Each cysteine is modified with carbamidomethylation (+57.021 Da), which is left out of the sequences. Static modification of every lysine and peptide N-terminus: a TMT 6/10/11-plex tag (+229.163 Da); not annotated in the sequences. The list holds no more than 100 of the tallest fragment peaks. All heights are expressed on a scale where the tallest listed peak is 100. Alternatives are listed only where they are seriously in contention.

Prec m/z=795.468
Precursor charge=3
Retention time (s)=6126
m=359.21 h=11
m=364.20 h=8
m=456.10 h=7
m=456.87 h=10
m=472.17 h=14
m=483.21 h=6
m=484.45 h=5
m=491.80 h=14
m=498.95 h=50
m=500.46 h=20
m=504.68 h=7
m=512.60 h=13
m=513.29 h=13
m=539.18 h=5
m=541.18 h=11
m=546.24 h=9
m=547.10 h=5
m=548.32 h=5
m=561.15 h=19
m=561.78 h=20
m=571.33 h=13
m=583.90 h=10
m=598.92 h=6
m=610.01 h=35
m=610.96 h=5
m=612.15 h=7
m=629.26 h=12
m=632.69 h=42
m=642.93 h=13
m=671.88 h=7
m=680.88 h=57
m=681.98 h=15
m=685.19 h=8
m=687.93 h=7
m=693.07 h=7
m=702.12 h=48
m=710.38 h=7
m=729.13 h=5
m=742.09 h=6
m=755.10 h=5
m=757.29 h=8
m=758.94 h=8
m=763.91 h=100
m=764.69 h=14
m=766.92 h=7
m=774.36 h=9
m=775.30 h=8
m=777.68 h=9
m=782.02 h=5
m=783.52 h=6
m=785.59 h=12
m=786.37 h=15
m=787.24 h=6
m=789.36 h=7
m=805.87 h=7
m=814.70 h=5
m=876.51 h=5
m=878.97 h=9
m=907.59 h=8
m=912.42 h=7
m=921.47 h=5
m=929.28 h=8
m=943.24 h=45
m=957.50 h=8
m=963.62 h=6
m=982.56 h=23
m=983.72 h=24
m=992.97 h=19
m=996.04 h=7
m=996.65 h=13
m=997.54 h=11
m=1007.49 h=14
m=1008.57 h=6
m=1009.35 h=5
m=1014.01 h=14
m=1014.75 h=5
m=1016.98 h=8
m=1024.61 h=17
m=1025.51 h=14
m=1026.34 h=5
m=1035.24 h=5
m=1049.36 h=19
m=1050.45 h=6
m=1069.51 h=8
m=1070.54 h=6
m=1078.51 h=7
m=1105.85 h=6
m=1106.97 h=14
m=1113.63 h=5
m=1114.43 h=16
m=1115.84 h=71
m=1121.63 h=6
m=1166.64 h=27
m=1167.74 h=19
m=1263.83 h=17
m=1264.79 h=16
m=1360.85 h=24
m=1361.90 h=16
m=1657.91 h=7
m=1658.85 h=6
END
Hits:
1) ELVRPSLPPPSPQQEVLLR (99%)
Modified residues: only the fixed ones
Share of listed intensity explained: 49%
Bond coverage: 15 of 18
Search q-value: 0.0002
Species: Paratrimastix pyriformis
Observed mass: 2383.382 Da
What each peak is:
| m/z | ion |
|---|---|
| 359.21 | b_1 |
| 472.17 | b_2 |
| 491.80 | y_8++ |
| 500.46 | y_4 |
| 561.78 | b_8++ |
| 571.33 | b_3 |
| 583.90 | y_10++ |
| 610.01 | b_9++ |
| 629.26 | y_5 |
| 632.69 | y_11++ |
| 680.88 | y_12++ |
| 702.12 | b_11++ |
| 710.38 | b_4-NH3 |
| 757.29 | y_6 |
| 814.70 | b_13++ |
| 878.97 | b_14++ |
| 907.59 | y_16++ |
| 943.24 | b_15++ |
| 957.50 | y_17++ |
| 982.56 | y_8 |
| 983.72 | b_16-H2O++ |
| 992.97 | b_16++ |
| 996.65 | a_7 |
| 1014.01 | y_18++ |
| 1024.61 | b_7 |
| 1049.36 | b_17++ |
| 1069.51 | y_9 |
| 1070.54 | y_9 iso1 |
| 1105.85 | b_18++ |
| 1121.63 | b_8 |
| 1166.64 | y_10 |
| 1167.74 | y_10 iso1 |
| 1263.83 | y_11 |
| 1264.79 | y_11 iso1 |
| 1360.85 | y_12 |
| 1361.90 | y_12 iso1 |
| 1657.91 | y_15 |
| 1658.85 | y_15 iso1 |

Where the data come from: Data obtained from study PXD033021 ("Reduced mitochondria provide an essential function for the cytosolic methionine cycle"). Species: Paratrimastix pyriformis. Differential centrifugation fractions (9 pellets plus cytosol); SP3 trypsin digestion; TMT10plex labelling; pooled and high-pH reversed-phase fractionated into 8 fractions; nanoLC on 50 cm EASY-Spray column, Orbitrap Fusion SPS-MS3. Conditions of this sample: material: cells; tmt channels: differential centrifugation subcellular fractions (LOPIT). Enzymatic digestion was performed using trypsin. For these measurements the instrument was Orbitrap Fusion and fragmentation was done by CID. Fragment m/z values are accurate only to about 0.5.